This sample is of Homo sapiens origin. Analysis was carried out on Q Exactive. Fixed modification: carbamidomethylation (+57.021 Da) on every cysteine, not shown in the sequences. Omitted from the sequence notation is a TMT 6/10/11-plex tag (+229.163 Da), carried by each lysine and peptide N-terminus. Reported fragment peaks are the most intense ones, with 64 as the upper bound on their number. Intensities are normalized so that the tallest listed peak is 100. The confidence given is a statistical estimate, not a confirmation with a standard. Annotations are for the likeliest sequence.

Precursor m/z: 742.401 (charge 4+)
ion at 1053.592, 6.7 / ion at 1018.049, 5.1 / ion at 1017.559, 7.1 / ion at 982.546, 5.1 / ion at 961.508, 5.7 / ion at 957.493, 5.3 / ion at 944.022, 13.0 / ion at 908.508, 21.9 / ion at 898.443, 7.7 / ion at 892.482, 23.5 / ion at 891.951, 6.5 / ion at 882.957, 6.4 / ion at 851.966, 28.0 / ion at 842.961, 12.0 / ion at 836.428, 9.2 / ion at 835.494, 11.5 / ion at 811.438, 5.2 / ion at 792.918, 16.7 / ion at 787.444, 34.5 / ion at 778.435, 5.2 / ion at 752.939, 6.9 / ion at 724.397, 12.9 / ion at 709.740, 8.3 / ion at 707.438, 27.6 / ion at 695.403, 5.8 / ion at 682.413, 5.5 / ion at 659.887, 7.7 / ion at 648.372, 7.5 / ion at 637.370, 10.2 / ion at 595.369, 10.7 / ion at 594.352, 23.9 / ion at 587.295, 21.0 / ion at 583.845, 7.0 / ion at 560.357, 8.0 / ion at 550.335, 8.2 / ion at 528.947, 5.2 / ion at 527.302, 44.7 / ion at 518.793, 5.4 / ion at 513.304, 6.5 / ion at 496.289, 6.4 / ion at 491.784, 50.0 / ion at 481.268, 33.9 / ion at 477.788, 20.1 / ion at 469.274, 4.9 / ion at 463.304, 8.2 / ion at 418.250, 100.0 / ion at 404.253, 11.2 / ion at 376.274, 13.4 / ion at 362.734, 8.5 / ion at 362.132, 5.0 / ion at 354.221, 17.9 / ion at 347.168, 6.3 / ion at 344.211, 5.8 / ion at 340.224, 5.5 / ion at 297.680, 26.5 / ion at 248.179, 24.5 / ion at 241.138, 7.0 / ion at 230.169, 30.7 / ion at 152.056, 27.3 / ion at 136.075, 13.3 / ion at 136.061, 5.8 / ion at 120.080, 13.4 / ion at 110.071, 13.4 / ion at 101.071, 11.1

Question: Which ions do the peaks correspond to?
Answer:
101.071,Q immonium
110.071,H immonium
120.080,F immonium
230.169,cleaved tag
241.138,b2^2+
297.680,b3^2+
344.211,b1
347.168,internal QFA
354.221,b4^2+
376.274,y1
418.250,b5^2+
463.304,y2
481.268,b2
491.784,b6^2+
518.793,b7-NH3^2+
527.302,b7^2+
528.947,y11^3+
550.335,y3
583.845,b8^2+
594.352,b3
637.370,y4
659.887,y9-H3PO4^2+
695.403,y10-H3PO4^2+
707.438,b4
724.397,y5
787.444,y12-H3PO4^2+
792.918,y11^2+
835.494,b5
836.428,y12^2+
851.966,y13-H3PO4^2+
891.951,y13-H2O^2+
892.482,y7
908.508,y14-H3PO4^2+
944.022,y15-H3PO4^2+
957.493,y14^2+
961.508,y8-H3PO4
1017.559,y16-H3PO4^2+
1018.049,y16-H3PO4^2+ isotope
1053.592,b7

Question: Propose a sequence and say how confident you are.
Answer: NHLLQFALESPAKS(+79.97)PASSSSK
Confidence in the match: confident

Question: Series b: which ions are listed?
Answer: b1, b2, b3, b4, b5, b6, b7 and b8.

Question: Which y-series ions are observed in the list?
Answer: y1, y2, y3, y4, y5, y7, y11, y12 and y14.

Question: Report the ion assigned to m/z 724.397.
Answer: m/z 724.397 is assigned as y5, that is, the last 5 residues (SSSSK), charge 1+.

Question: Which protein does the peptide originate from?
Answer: E3 ubiquitin-protein ligase RAD18 (RAD18, Q9NS91), residues 90 to 110.